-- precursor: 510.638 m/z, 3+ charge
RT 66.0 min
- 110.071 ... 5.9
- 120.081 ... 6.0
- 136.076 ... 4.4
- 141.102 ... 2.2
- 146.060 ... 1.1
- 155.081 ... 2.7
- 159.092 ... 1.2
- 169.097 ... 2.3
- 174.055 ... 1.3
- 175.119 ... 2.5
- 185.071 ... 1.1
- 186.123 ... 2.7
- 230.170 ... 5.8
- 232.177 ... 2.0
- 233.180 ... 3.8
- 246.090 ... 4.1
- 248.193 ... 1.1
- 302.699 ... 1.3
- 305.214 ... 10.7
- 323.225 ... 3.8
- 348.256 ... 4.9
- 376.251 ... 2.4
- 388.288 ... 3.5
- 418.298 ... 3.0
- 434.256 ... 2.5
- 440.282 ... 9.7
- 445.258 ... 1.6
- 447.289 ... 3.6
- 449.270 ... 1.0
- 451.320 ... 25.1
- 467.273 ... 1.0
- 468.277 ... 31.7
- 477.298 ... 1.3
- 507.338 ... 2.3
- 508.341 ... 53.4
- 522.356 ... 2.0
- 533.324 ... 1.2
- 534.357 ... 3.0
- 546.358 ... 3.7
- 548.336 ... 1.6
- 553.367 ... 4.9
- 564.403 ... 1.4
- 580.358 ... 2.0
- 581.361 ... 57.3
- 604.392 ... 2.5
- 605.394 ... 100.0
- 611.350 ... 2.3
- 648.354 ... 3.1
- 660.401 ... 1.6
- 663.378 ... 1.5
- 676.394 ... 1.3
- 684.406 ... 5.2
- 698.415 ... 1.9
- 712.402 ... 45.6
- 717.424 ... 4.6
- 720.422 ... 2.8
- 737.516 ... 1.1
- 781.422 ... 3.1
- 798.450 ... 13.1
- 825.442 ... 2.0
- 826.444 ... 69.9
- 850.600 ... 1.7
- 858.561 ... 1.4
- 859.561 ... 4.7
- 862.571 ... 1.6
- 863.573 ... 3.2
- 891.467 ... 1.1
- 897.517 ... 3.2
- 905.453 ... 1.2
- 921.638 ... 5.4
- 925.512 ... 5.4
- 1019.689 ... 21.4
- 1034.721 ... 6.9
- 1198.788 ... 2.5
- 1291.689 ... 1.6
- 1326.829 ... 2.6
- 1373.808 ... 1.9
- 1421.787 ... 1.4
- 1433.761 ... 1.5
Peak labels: y3 605.394 | b4 826.444 | b2 581.361 | y2 508.341 | b3 712.402 | b1 468.277 | y1 451.320 | a4 798.450 | tag ion 305.214 | a1 440.282 | b5 925.512 | a3 684.406 | a2 553.367 | Imm-Y 136.076 | int(MN) 246.090 | a5 897.517 | int(PG) 155.081
Hits:
1. [+304.2071]-YLMNVPGK[+304.2071] | 99%
Modifications: a TMTpro tag on the N-terminus and a TMTpro tag on K8 | Elemental formula: C58[13C]14H118N12[15N]4O17S | Calculated monoisotopic mass: 1528.8933 Da | Bonds covered: 7 of 7 | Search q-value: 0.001 | Residues the ladder does not order: none

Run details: This sample is of Rattus norvegicus origin. Conditions of this sample: material: hippocampus; time: aged (70 weeks old at start); tmt mix: ethanol gavage and water gavage rats; fraction: 19. Protease used: trypsin. Acquisition was done on Q Exactive HF.